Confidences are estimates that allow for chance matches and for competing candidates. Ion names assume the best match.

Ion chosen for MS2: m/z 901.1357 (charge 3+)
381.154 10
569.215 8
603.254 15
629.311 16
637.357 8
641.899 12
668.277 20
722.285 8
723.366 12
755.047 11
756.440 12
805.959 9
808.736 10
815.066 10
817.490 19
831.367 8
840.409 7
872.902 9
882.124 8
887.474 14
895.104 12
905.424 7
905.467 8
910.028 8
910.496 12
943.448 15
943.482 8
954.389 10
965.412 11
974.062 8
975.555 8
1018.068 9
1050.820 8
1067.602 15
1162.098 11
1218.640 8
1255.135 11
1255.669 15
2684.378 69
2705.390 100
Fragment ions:
y14++: 805.959
y16++: 910.028
y18++: 974.062
y23++: 1218.640
y25+++: 882.124
b4+: 381.154
b6+: 569.215
b7+: 668.277
b19++: 943.448
First choice: GHADGMVSGAAHTTQHTILPALQFIK
Est. probability: 0.90
Molecular formula: C119H189N35O35S
Calculated mass: 2700.3806 Da
Error: +1.7 ppm
Matched intensity: 16%
Taxon: Flavobacterium johnsoniae
Neutral mass: 2700.385 Da
Order not shown by the fragments: H2-A3, G5-M6, G9-A10, A11-H12, T13-L19, P20-K26

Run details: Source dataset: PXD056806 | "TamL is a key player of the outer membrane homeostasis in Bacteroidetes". Biological source: Flavobacterium johnsoniae. Recorded for this sample: medium: CYE medium. Proteins were proteolysed with trypsin. Analysis was carried out on timsTOF Pro.